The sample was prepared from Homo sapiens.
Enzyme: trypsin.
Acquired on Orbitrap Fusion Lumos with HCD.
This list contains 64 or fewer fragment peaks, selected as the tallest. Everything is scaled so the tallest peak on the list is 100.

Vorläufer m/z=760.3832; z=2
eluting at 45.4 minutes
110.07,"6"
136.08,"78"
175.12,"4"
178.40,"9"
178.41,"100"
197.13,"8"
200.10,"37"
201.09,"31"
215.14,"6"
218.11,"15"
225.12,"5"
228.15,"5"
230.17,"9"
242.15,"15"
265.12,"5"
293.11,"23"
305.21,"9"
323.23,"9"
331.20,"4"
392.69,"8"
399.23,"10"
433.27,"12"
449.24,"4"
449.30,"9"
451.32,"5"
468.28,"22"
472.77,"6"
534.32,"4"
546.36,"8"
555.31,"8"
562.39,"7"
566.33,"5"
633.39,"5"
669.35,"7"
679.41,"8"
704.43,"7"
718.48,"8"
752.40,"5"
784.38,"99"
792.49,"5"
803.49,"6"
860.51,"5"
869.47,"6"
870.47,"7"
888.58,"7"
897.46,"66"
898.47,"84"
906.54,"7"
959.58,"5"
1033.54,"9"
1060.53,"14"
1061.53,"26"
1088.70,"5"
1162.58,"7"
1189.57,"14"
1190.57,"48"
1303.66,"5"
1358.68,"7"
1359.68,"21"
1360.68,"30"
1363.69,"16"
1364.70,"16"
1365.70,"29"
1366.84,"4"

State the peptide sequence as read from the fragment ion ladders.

Given a precursor m/z of 760.3832 and a charge of 2+, the neutral mass equals 1518.752 Da.

The b series is read from the N-terminus and starts from a proton (1.007):
b1 468.28: +467.27 = Y with the terminal +304.21
b2 555.31: +87.03 = S
b3 669.35: +114.04 = N
b4 784.38: +115.03 = D
b5 897.46: +113.08 = L/I
b6 1060.53: +163.07 = Y
b7 1189.57: +129.04 = E
How far from the last b ion to MH+ minus water? 312.18 = a gap that this step does not resolve

Sequence with mass gaps: [+304.2071]-YSNDLYE[gap 312.18]. L stands for leucine or isoleucine, which have the same mass.

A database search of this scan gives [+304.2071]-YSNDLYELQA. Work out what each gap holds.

LQA weighs 312.180, for the gap of 312.18.
The peptide's calculated mass is 1518.753 Da.

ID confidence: almost certain
Labelled peaks:
m/z 136.08: Y immonium
m/z 200.10: y2-H2O+
m/z 201.09: y2-NH3+
m/z 218.11: y2+
m/z 305.21: intact tag
m/z 331.20: y3+
m/z 468.28: b1+
m/z 555.31: b2+
m/z 669.35: b3+
m/z 784.38: b4+
m/z 869.47: a5+
m/z 897.46: b5+
m/z 1060.53: b6+
m/z 1189.57: b7+